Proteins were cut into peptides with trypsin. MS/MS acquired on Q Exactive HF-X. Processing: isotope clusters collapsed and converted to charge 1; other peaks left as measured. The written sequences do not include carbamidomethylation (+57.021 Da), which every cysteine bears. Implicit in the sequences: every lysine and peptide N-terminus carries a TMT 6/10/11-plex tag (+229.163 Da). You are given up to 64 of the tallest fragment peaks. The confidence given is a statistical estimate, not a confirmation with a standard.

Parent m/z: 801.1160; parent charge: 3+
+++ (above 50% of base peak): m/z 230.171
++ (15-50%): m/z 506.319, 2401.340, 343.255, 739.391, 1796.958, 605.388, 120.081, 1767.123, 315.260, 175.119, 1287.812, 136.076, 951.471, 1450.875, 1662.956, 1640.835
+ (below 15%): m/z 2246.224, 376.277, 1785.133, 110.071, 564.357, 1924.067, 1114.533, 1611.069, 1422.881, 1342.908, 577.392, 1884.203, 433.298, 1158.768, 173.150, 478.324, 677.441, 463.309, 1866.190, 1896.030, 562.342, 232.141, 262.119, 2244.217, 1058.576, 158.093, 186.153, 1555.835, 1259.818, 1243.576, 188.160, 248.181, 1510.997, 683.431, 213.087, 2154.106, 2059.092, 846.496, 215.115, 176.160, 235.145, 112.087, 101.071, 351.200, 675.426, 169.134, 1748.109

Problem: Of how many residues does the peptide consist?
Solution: Its length is 16 residues.

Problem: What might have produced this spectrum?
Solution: LYVPVKEYPDFNFVGR - 0.99

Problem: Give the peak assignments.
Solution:
| m/z | ion |
|---|---|
| 112.087 | imm(R-NH3) |
| 120.081 | imm(F) |
| 136.076 | imm(Y) |
| 158.093 | y1-NH3 |
| 175.119 | y1 |
| 213.087 | internal-PD |
| 215.115 | y2-NH3 |
| 230.171 | cleaved tag |
| 232.141 | y2 |
| 262.119 | internal-FN |
| 315.260 | a1 |
| 343.255 | b1 |
| 478.324 | a2 |
| 506.319 | b2 |
| 577.392 | a3 |
| 605.388 | b3 |
| 683.431 | internal-PVKE |
| 739.391 | y6 |
| 846.496 | internal-PVKEY |
| 951.471 | y8 |
| 1114.533 | y9 |
| 1158.768 | b6 |
| 1243.576 | y10 |
| 1259.818 | a7 |
| 1287.812 | b7 |
| 1422.881 | a8 |
| 1450.875 | b8 |
| 1662.956 | b10 |
| 1796.958 | y13 |
| 1896.030 | y14 |
| 1924.067 | b12 |
| 2059.092 | y15 |
| 2401.340 | precursor |

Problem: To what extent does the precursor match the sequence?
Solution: m/z (calc) = 801.1155; error = +0.6 ppm.

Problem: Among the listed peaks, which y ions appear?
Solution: y1, y2, y6, y8, y9, y10, y13, y14 and y15.